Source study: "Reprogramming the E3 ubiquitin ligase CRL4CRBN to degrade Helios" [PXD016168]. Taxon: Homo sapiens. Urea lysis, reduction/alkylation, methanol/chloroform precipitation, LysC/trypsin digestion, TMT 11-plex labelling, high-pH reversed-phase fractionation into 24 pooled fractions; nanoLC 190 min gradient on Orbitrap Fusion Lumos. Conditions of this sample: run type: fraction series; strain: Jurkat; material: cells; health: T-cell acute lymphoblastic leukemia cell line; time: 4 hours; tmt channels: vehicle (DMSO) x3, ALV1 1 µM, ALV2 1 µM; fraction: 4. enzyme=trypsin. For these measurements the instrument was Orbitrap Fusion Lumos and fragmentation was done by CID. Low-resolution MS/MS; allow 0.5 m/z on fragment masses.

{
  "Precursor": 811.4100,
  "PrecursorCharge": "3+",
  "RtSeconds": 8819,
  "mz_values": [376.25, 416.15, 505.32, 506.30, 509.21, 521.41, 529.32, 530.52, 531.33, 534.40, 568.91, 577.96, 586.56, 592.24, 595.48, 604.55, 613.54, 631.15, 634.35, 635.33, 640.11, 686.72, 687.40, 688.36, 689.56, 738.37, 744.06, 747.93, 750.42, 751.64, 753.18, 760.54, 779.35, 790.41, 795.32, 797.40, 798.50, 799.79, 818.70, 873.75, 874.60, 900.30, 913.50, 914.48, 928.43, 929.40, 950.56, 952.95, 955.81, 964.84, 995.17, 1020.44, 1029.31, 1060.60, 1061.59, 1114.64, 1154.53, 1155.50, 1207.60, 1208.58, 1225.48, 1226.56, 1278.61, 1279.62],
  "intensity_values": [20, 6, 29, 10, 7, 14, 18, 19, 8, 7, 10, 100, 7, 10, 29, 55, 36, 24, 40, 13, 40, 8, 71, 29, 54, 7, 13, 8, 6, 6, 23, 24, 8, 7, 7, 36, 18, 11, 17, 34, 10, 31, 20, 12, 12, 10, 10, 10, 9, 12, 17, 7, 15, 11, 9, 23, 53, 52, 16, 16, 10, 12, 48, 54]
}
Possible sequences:
1. [TMT6plex]-SVIGTPEFM[Oxidation]APEMYEEK[TMT6plex], 0.99
PTMs: a TMT 6/10/11-plex tag on the N-terminus, oxidation on M9 and a TMT 6/10/11-plex tag on K17
Formula: C103[13C]8H172N20[15N]2O34S2
Intensity explained: 65%
Cleavages seen: 12 of 16
Precursor neutral mass: 2431.208 Da
Order not fixed by the main ion series: S1-V2, G4-T5, P6-E7, P11-E12
Assignments:
m/z 376.25: y1
m/z 416.15: b2
m/z 505.32: y2
m/z 506.30: y2 isotope
m/z 529.32: b3
m/z 577.96: y7 2+
m/z 595.48: b9-H2O 2+
m/z 604.55: b9 2+
m/z 613.54: y8 2+
m/z 634.35: y3
m/z 635.33: y3 isotope
m/z 640.11: b10 2+
m/z 686.72: y9 2+
m/z 687.40: b5
m/z 744.06: b12-H2O 2+
m/z 753.18: b12 2+
m/z 760.54: y10 2+
m/z 779.35: y4-H2O
m/z 797.40: y4
m/z 798.50: y4 isotope
m/z 818.70: b13 2+
m/z 873.75: y12 2+
m/z 900.30: b14 2+
m/z 913.50: b7
m/z 914.48: b7 isotope
m/z 928.43: y5
m/z 1060.60: b8
m/z 1061.59: b8 isotope
m/z 1154.53: y7
m/z 1207.60: b9
m/z 1208.58: y8-NH3
m/z 1225.48: y8
m/z 1278.61: b10